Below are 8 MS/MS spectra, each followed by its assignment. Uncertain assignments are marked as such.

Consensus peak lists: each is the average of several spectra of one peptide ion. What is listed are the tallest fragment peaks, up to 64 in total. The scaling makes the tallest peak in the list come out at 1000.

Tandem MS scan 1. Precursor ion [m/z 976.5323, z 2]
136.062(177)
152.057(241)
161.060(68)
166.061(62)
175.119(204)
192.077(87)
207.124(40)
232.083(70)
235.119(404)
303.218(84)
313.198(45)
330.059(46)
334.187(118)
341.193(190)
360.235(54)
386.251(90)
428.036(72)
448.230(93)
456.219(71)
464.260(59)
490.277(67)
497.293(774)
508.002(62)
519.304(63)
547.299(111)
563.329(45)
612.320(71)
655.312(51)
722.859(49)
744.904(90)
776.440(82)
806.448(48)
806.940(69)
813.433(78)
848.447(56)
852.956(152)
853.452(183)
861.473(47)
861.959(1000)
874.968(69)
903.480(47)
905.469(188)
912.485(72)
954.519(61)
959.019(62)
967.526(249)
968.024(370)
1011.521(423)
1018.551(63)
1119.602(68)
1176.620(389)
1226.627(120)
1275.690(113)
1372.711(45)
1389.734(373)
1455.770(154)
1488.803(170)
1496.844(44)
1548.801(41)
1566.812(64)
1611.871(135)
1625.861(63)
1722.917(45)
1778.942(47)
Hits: no reliable match

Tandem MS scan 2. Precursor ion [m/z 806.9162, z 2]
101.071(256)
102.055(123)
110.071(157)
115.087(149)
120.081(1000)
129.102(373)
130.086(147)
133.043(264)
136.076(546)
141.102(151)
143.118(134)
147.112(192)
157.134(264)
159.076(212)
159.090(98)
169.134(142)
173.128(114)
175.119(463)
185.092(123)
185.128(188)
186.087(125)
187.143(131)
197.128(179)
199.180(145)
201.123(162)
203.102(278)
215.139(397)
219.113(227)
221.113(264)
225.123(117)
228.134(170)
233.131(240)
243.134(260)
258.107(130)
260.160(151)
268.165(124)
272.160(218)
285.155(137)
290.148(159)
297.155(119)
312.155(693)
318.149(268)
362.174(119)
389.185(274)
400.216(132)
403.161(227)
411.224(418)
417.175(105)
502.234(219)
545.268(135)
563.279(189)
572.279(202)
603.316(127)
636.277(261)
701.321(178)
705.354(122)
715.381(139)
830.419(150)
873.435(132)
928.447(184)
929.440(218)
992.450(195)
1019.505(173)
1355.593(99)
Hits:
1. SALQYAASVAGLM[Oxidation]ITT (strong, 90%)
Fragment matches: imm Q (101.071), y1-18 (102.055), imm Y (136.076), b2 (159.076), y2-18 (203.102), y2 (221.113), b3 (272.160), b4 (400.216), b5-18 (545.268), b5 (563.279), b7 (705.354), b9-18 (873.435), b11 (1019.505)

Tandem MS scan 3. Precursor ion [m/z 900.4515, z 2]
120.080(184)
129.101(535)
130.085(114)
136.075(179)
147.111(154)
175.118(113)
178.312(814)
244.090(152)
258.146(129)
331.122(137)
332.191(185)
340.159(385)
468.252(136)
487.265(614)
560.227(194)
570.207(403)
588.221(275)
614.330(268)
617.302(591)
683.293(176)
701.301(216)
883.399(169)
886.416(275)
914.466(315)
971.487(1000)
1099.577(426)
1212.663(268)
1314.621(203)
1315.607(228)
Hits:
1. SGGEEGALKGPSIMPGGQK (very strong, 99%)
Fragment matches: y1-18 (129.101), y1-17 (130.085), y1 (147.111), int GGE (244.090), b4 (331.122), y3 (332.191), int PGGQ (340.159), a7 (560.227), b7-18 (570.207), b7 (588.221), y6 (617.302), b8-18 (683.293), b8 (701.301), b10 (886.416), y9 (914.466), y10 (971.487), y11 (1099.577), y12 (1212.663), b14 (1314.621), b14 13C (1315.607)

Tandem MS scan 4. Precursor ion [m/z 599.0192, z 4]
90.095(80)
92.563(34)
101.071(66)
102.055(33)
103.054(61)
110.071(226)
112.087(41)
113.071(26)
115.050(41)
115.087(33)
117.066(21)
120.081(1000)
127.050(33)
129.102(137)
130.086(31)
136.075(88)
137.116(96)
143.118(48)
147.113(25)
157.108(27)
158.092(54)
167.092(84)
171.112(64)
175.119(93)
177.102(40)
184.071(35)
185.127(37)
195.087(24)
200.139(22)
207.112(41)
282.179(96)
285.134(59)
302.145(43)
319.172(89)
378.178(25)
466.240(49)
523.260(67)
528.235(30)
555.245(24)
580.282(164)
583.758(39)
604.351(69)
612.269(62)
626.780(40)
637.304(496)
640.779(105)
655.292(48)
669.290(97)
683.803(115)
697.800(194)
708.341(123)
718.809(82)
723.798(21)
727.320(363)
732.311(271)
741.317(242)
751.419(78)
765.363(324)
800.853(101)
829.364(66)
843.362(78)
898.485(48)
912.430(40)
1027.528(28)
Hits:
1. RSGGGGGRFSSCGGGGGSFGAGGGFGSR (very strong, 99%)
Fragment matches: imm R-17 (112.087), int GG (115.050), imm F (120.081), y1-18 (157.108), y1-17 (158.092), y1 (175.119), y3-17 (302.145), y3 (319.172), y4 (466.240), y5 (523.260), b12^2 (555.245), y6 (580.282), b13^2 (583.758), b14^2 (612.269), y7 (637.304), b15^2 (640.779), b16^2 (669.290), b17^2 (697.800), y8 (708.341), b18-18^2 (732.311), b18^2 (741.317), y9 (765.363), b20^2 (843.362), y10 (912.430)

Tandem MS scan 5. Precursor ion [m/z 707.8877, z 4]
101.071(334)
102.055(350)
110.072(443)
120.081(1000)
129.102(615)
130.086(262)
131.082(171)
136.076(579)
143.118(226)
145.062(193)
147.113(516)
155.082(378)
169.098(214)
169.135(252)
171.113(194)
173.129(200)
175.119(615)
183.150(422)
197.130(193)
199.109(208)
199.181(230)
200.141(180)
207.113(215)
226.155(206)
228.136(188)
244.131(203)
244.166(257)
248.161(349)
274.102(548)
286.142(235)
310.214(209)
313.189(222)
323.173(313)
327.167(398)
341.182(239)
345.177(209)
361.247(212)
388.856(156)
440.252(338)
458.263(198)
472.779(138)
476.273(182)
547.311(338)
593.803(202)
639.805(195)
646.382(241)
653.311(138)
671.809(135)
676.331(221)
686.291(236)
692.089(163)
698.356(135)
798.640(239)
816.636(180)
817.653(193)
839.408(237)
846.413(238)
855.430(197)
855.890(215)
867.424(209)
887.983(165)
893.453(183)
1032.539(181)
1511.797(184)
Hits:
1. SGVTILPLLSQVPGVSFTEQEVADLTK (strong, 90%)
Fragment matches: imm Q (101.071), imm E (102.055), imm F (120.081), y1-18 (129.102), y1-17 (130.086), b2 (145.062), y1 (147.113), b3 (244.131), y2 (248.161), int VAD (286.142), b4-18 (327.167), int PGVS (341.182), b4 (345.177), y3 (361.247), b5-18 (440.252), b5 (458.263), y4 (476.273), y5 (547.311), y6 (646.382)

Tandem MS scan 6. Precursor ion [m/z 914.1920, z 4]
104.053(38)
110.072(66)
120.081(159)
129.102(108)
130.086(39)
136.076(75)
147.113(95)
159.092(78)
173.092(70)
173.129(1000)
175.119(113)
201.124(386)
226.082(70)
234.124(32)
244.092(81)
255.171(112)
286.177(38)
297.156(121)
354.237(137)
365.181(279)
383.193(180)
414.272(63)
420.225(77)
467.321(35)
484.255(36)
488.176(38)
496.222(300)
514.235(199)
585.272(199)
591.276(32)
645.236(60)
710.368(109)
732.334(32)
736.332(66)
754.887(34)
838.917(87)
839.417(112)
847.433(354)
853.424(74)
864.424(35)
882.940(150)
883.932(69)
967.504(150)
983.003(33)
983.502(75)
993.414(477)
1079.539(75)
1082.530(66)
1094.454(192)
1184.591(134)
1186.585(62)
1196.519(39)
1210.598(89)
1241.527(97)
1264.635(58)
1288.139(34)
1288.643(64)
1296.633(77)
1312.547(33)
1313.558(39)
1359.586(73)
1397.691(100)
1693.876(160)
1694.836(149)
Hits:
1. SIEN[Deamidated]FDAMGIHTGDSITVAPAQTLTDKEYQIMR (strong, 90%)
Fragment matches: imm M (104.053), imm H (110.072), imm F (120.081), imm Y (136.076), a2 (173.129), y1 (175.119), b2 (201.124), int PAQ (297.156), y7^2 (484.255), y5 (710.368), y12-17^2 (754.887), y14-17^2 (838.917), y6 (839.417), y14^2 (847.433), y15^2 (882.940), y7 (967.504), y17^2 (983.003), y17^2 13C (983.502), y8 (1082.530), y22-18^2 (1210.598), y23^2 (1288.139), y23^2 13C (1288.643), y10 (1296.633), y11 (1397.691), y14 (1693.876)

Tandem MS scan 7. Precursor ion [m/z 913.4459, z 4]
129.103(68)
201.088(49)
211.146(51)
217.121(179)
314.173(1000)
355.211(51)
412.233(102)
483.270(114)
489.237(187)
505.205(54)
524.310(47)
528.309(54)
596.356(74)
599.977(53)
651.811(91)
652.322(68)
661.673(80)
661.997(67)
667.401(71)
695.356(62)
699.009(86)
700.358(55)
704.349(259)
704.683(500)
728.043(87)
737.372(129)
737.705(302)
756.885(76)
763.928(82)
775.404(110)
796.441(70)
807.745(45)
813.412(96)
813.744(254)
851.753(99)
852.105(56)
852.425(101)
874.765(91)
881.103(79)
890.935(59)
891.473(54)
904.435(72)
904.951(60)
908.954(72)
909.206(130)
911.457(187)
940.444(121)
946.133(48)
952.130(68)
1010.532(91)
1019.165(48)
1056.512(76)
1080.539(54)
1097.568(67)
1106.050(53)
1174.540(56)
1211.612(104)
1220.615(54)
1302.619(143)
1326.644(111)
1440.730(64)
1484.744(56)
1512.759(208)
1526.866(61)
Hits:
1. RRPGMYTDTTRPN[Deamidated]HLGQEVIDN[Deamidated]SVDEALAGHAK (very strong, 98%)
Fragment matches: y1-18 (129.103), int EA (201.088), int EAL (314.173), y3 (355.211), y4 (412.233), y5 (483.270), b8^2 (489.237), y6 (596.356), b15^3 (599.977), b17^3 (661.673), b17^3 13C (661.997), y7 (667.401), b18^3 (704.683), b19^3 (737.705), b20^3 (775.404), y8 (796.441), b21^3 (813.744), b22^3 (852.105), b22^3 13C (852.425), b23^3 (881.103), b15-17^2 (890.935), prec-18^4 (908.954), prec-17^4 (909.206), y9 (911.457), y10 (1010.532), b27^3 (1019.165), b18^2 (1056.512), b29^3 (1080.539), y11 (1097.568), b19^2 (1106.050), b21-17^2 (1211.612), y14 (1440.730)

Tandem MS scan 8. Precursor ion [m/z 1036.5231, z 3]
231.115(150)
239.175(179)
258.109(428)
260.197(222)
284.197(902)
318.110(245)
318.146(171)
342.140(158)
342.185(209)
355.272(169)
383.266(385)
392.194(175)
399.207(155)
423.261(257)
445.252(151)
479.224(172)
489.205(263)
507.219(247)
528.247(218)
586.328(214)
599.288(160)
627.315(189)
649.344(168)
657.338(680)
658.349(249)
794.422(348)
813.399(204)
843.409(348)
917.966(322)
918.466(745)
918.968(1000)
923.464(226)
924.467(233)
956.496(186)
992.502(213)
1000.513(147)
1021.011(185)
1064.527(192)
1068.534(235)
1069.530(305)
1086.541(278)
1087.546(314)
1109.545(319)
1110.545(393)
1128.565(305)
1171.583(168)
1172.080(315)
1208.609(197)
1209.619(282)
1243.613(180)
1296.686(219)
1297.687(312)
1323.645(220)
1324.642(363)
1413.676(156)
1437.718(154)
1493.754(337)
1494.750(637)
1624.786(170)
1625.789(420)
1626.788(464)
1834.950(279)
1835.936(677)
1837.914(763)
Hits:
1. SPLMGEAISGASGFPIVGLDVWEHAYYLK (strong, 90%)
Fragment matches: y2 (260.197), y3 (423.261), y4 (586.328), y6 (794.422), y7 (923.464), y7 13C (924.467), y8 (1109.545), y8 13C (1110.545), y9 (1208.609), y9 13C (1209.619), y10 (1323.645), y12 (1493.754)

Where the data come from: Origin (species): Escherichia coli. MS2 fragmentation method: HCD.